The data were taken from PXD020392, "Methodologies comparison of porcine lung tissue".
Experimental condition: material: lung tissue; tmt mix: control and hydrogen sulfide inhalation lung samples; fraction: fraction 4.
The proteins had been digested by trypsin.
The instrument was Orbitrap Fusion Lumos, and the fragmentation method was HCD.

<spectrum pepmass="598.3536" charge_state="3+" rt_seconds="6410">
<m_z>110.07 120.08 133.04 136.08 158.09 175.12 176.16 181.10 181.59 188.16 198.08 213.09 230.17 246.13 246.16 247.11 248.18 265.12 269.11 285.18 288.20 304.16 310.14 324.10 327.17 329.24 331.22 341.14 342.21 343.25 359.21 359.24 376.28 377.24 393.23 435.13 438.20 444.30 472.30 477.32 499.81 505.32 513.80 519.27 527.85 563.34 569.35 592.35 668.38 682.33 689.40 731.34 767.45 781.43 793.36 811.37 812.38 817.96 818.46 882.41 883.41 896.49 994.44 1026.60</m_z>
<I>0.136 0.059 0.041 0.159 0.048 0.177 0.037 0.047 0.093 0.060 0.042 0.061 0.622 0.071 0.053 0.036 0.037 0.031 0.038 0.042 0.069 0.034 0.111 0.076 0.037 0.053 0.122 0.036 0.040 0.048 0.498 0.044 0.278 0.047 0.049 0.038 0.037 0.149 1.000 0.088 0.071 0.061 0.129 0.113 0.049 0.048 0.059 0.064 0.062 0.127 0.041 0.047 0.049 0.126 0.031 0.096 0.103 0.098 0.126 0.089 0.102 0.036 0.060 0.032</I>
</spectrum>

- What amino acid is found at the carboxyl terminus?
  Lysine (K)

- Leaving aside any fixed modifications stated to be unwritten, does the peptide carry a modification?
  Yes, list a TMT 6/10/11-plex tag on the N-terminus, a TMT 6/10/11-plex tag on K2 and a TMT 6/10/11-plex tag on K8.

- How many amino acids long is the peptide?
  The peptide is 8 residues long.

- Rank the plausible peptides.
  [+229.1629]-YK[+229.1629]FEVYEK[+229.1629]
Probability correct: 99%

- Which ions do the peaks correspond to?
  120.08 immonium F | 136.08 immonium Y | 230.17 tag ion | 376.28 y1 | 393.23 b1 | 505.32 y2 | 513.80 b4 2+ | 563.34 b5 2+ | 592.35 precursor-H2O 3+ | 668.38 y3 | 767.45 y4 | 896.49 y5 | 1026.60 b4
Another precursor seems to contribute: [+229.1629]-ELPPDQAEYC[+57.0215]IAR, charge 3, m/z 597.64; its peaks: 175.12 y1 | 246.16 y2 | 359.24 y3 | 472.30 b2 | 519.27 y4 | 569.35 b3 | 682.33 y5 | 781.43 b5 | 811.37 y6 | 882.41 y7